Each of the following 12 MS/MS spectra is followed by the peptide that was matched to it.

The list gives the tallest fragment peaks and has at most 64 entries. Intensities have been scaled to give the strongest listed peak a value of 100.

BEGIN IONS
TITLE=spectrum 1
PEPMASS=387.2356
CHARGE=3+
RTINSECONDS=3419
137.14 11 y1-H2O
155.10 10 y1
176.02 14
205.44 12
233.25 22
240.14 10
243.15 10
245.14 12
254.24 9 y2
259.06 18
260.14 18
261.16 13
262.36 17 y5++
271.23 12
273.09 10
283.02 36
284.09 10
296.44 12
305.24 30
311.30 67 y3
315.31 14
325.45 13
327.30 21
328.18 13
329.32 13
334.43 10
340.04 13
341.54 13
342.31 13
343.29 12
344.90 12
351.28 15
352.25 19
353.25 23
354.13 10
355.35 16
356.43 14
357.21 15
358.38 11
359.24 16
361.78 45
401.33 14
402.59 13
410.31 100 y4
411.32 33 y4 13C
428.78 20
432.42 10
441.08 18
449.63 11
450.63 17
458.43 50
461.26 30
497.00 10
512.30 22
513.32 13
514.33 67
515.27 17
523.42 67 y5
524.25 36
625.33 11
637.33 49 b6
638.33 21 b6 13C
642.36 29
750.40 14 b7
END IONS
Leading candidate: LGHTDILVGVK(+8), secure, 99%
Modifications: a heavy SILAC label on K11
Molecular formula: C46[13C]6H90N12[15N]2O15
Monoisotopic mass: 1158.6852 Da
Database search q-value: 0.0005
From protein: Exosome complex component RRP42 (EXOSC7, Q15024)
Residues the ladder does not order: L1-I6

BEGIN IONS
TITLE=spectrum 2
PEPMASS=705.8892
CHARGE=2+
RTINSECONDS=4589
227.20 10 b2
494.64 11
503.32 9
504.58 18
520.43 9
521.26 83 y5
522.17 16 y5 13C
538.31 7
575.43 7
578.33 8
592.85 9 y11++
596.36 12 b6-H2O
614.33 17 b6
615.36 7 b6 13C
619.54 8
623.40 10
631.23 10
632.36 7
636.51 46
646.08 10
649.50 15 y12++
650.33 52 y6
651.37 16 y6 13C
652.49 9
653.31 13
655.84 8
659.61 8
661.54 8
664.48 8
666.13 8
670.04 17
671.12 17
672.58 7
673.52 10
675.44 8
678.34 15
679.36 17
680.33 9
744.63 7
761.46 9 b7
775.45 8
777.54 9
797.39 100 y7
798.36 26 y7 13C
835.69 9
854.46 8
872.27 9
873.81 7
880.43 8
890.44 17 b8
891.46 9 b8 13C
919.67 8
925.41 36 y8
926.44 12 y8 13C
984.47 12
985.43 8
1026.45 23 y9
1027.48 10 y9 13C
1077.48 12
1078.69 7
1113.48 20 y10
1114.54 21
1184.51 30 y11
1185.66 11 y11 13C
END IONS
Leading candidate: ILASTQFEPTAAR(+6), secure, 99%
Modifications: a heavy SILAC label on R13
Molecular formula: C56[13C]6H101N17O20
Monoisotopic mass: 1409.7610 Da
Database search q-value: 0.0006
From protein: Endoplasmic reticulum aminopeptidase 1 (ERAP1, Q9NZ08)
Residues the ladder does not order: P9-R13

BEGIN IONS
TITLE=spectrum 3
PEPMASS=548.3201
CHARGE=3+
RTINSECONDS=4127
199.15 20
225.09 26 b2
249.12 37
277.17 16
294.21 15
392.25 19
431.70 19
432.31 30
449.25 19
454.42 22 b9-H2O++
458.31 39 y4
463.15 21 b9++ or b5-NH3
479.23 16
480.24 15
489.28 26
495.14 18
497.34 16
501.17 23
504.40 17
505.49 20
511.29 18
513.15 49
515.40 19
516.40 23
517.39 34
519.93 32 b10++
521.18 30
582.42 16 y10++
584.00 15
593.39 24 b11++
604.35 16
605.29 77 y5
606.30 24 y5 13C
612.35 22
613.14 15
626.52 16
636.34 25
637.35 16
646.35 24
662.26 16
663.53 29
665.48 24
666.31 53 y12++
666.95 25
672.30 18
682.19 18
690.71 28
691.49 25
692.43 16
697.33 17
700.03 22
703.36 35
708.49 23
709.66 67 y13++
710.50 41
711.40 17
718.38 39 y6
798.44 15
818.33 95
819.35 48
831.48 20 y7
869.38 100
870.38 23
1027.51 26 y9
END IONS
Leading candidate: SHSPAK(+8)PVLIFVSSR(+10), secure, 99%
Modifications: a heavy SILAC label on K6 and a heavy SILAC label on R15
Molecular formula: C62[13C]12H121N15[15N]6O20
Monoisotopic mass: 1641.9321 Da
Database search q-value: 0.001
From protein: Activating signal cointegrator 1 complex subunit 3 (ASCC3, Q8N3C0)
Residues the ladder does not order: S1-H2, P4-A5, P7-V8, V12-R15

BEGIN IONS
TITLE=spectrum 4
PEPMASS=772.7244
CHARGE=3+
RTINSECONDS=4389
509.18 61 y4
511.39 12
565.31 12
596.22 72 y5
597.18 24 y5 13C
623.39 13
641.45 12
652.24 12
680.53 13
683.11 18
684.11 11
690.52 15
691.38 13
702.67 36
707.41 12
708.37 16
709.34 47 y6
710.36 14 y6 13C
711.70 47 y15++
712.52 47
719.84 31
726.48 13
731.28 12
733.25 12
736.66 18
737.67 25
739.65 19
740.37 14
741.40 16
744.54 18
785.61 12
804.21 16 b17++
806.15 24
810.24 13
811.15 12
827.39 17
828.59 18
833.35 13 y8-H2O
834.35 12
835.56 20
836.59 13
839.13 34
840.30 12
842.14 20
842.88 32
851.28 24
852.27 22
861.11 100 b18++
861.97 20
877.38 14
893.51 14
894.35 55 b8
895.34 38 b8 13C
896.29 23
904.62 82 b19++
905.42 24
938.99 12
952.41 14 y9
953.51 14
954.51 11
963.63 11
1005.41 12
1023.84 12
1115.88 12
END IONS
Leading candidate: TDK(+8)TDEPVPGASSATAALSPQEK(+8), probable, 90%
Modifications: a heavy SILAC label on K3 and a heavy SILAC label on K23
Molecular formula: C84[13C]12H158N22[15N]4O39
Monoisotopic mass: 2315.1463 Da
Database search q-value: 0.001
From protein: Tensin-1 (TNS1, Q9HBL0)
Residues the ladder does not order: T1-V8, P9-A14, T15-A17, P20-K23

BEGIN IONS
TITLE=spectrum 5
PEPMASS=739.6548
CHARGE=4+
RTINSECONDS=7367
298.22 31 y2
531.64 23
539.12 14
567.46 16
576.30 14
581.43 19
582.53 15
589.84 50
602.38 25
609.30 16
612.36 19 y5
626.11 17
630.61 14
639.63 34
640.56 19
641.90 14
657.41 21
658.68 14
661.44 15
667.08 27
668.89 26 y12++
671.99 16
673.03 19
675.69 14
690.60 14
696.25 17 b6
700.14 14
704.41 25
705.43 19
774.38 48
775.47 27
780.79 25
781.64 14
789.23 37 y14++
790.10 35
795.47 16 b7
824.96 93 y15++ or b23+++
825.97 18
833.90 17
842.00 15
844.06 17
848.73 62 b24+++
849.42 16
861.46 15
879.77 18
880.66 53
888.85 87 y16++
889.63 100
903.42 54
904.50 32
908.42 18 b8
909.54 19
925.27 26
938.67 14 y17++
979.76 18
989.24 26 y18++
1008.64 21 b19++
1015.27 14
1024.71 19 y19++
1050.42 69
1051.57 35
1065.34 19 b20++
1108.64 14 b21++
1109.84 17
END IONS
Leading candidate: LSK(+8)EETVLATVQALQTASHLSQQADLR(+10), secure, 99%
Modifications: a heavy SILAC label on K3 and a heavy SILAC label on R27
Molecular formula: C113[13C]12H213N31[15N]6O44
Monoisotopic mass: 2954.5792 Da
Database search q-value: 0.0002
From protein: Dolichyl-diphosphooligosaccharide--protein glycosyltransferase subunit 2 (RPN2, P04844)
Residues the ladder does not order: L1-T6, Q12-A13, L14-Q15, T16-H19, Q23-A24, L26-R27

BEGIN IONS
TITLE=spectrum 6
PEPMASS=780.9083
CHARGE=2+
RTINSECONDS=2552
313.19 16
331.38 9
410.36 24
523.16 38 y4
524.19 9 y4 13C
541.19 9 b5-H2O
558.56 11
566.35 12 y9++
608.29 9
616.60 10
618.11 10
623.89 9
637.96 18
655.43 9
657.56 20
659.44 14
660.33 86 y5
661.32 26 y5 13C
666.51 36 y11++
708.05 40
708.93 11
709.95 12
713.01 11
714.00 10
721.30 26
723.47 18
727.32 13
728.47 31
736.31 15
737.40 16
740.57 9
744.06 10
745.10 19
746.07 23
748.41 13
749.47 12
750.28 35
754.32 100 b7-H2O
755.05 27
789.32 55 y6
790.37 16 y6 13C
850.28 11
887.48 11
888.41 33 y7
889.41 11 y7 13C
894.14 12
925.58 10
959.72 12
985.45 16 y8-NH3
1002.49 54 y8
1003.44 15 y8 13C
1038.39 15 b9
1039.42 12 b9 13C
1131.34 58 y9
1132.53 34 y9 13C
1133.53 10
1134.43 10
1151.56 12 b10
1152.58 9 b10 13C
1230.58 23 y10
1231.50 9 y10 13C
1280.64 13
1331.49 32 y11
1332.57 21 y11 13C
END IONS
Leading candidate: TQTVENVEHLQTR(+6), secure, 99%
Modifications: a heavy SILAC label on R13
Molecular formula: C58[13C]6H107N21O24
Monoisotopic mass: 1559.7999 Da
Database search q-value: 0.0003
From protein: TELO2-interacting protein 1 homolog (TTI1, O43156)
Residues the ladder does not order: T1-Q2, Q11-R13

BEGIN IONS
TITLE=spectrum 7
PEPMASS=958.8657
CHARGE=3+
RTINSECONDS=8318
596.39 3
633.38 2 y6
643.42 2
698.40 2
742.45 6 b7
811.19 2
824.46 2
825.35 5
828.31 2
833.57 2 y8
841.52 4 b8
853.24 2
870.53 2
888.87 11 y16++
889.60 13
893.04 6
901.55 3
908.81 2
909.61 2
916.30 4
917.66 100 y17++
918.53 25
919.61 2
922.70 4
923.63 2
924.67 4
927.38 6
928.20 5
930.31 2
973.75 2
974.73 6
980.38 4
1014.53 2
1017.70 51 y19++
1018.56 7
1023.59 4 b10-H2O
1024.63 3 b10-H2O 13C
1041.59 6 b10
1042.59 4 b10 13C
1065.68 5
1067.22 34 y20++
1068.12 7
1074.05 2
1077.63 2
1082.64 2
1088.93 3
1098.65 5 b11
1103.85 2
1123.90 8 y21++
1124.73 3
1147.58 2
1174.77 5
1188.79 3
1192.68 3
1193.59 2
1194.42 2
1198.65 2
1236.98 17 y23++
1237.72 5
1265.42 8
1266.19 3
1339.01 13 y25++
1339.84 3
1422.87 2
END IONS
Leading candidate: VVFGPELVSLGPEEQFTVLSLSAGR(+10)PK(+8), probable, 90%
Modifications: a heavy SILAC label on R25 and a heavy SILAC label on K27
Molecular formula: C119[13C]12H210N26[15N]6O39
Monoisotopic mass: 2873.5658 Da
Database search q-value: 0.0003
From protein: Major vault protein (MVP, Q14764)
Residues the ladder does not order: F3-G4, P5-E6, S9-L10, P12-L19, S20-L21, S22-K27

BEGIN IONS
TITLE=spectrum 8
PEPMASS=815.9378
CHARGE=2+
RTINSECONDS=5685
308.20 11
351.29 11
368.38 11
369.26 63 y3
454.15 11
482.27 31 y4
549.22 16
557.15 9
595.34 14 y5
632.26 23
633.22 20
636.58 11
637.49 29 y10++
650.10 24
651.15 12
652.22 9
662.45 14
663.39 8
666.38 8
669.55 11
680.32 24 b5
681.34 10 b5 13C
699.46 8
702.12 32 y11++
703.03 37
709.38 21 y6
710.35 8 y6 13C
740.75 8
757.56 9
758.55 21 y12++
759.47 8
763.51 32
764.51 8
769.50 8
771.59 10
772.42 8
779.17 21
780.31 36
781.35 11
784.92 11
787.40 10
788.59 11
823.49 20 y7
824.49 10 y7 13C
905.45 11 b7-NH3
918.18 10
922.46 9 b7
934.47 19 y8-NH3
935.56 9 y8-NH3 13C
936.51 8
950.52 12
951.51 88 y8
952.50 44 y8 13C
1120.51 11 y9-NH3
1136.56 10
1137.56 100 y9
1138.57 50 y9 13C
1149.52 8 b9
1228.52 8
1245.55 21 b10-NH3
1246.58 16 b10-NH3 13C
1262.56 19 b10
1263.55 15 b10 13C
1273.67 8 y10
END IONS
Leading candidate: DLEK(+8)WQNNLLPSR(+10), secure, 99%
Modifications: a heavy SILAC label on K4 and a heavy SILAC label on R13
Molecular formula: C59[13C]12H113N15[15N]6O22
Monoisotopic mass: 1629.8594 Da
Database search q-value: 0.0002
From protein: Small ribosomal subunit protein uS8 (RPS15A, P62244)
Residues the ladder does not order: P11-R13

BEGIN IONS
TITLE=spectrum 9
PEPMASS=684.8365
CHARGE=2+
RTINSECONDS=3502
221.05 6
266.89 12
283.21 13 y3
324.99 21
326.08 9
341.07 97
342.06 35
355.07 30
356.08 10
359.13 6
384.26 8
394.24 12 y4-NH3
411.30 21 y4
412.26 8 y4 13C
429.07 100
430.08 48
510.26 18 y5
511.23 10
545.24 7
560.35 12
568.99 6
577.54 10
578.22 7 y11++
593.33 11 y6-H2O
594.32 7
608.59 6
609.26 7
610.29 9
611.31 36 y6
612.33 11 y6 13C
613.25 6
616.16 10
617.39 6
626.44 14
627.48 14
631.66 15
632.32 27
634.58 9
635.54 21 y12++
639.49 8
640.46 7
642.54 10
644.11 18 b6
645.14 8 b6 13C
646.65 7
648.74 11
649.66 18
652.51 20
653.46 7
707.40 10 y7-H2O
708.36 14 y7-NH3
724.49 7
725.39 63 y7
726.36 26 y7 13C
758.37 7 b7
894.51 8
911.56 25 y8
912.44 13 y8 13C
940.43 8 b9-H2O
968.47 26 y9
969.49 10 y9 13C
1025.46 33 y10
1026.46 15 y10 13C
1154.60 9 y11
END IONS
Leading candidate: VDEGGWNTVQGAK(+8), secure, 99%
Modifications: a heavy SILAC label on K13
Molecular formula: C52[13C]6H89N15[15N]2O21
Monoisotopic mass: 1367.6561 Da
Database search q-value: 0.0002
From protein: Eukaryotic translation initiation factor 4 gamma 3 (EIF4G3, O43432)
Residues the ladder does not order: G11-K13

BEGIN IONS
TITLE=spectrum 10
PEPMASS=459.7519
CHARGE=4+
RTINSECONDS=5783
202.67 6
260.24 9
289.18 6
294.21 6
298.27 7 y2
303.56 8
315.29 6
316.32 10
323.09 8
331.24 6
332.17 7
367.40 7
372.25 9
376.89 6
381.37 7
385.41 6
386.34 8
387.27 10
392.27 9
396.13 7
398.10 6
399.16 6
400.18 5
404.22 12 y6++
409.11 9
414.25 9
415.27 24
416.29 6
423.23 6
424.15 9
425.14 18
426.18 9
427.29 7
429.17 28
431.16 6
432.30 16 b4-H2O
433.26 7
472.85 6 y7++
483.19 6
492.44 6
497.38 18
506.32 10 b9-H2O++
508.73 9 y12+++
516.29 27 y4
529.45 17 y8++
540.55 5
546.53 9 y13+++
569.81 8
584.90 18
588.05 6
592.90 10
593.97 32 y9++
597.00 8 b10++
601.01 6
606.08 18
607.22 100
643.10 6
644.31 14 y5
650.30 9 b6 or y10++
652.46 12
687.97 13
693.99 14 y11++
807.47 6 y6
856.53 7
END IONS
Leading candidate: QALHSLELHYQAFLR(+10), secure, 99%
Modifications: a heavy SILAC label on R15
Molecular formula: C78[13C]6H128N20[15N]4O22
Monoisotopic mass: 1834.9718 Da
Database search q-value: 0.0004
From protein: Plectin (PLEC, Q15149)
Residues the ladder does not order: Q1-A2, S5-L6, A12-F13, L14-R15

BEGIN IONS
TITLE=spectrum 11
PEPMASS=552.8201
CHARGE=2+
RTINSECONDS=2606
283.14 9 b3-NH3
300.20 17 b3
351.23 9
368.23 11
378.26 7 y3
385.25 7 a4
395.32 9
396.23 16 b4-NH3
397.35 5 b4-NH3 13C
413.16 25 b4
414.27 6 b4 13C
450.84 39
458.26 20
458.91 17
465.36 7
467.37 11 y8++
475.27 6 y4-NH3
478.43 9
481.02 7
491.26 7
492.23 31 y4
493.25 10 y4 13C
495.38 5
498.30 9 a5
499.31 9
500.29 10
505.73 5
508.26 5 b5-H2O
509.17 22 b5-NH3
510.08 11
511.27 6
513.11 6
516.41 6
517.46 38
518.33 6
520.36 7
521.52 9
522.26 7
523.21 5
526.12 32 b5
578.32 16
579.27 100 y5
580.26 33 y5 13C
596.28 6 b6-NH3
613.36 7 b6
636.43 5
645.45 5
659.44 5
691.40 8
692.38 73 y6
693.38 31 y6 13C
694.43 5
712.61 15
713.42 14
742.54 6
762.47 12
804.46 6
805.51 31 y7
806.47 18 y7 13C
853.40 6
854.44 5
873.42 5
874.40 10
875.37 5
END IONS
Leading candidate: GNQLISNNIK(+4), secure, 99%
Modifications: a SILAC label on K10
Molecular formula: C46H77[2H]4N15O16
Monoisotopic mass: 1103.6237 Da
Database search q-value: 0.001
From protein: H(+)/Cl(-) exchange transporter 6 (CLCN6, P51797)
Residues the ladder does not order: G1-N2, N8-K10

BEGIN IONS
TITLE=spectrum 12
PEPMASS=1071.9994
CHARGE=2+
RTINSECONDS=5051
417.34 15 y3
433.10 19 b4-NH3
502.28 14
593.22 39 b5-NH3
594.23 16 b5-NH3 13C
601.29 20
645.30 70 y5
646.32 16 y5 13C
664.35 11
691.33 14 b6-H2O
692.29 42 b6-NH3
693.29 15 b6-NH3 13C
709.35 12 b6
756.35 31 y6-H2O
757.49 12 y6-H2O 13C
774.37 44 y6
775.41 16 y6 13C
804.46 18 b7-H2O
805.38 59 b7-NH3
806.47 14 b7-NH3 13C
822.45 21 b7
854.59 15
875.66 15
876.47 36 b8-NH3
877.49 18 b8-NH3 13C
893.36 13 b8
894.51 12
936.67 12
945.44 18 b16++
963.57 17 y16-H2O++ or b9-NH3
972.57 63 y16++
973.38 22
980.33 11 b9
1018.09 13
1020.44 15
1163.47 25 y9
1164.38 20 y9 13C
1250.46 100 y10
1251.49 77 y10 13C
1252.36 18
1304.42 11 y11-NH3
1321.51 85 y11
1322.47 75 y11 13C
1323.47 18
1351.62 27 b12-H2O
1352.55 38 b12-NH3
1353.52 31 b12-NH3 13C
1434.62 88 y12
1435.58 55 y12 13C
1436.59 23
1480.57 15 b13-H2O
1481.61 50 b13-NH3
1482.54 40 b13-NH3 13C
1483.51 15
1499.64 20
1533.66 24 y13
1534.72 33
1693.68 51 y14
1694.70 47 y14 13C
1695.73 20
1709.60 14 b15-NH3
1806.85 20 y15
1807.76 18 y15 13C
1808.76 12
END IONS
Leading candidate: QAHLC(cam)VLASNC(cam)DEPMYVK(+8), secure, 99%
Modifications: carbamidomethylation on C5, carbamidomethylation on C11 and a heavy SILAC label on K18
Molecular formula: C84[13C]6H143N23[15N]2O29S3
Monoisotopic mass: 2141.9788 Da
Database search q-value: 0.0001
From protein: Small ribosomal subunit protein eS12 (RPS12, P25398)
Residues the ladder does not order: Q1-A2, N10-D12, P14-M15, V17-K18

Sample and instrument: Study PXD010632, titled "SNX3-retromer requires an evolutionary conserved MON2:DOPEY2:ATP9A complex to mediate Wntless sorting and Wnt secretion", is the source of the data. Sample from Homo sapiens. Recorded for this sample: strain: RPE-1; material: cell lysate; extract: GFP nanotrap immunoprecipitation; silac channels: GFP (light), GFP-SNX3 (medium), GFP-SNX12 (heavy). Digestion of the proteins employed trypsin. Fragmentation was carried out by CID, with LTQ Orbitrap Velos as the instrument. Fragments were measured at unit resolution, so match them within 0.5 m/z.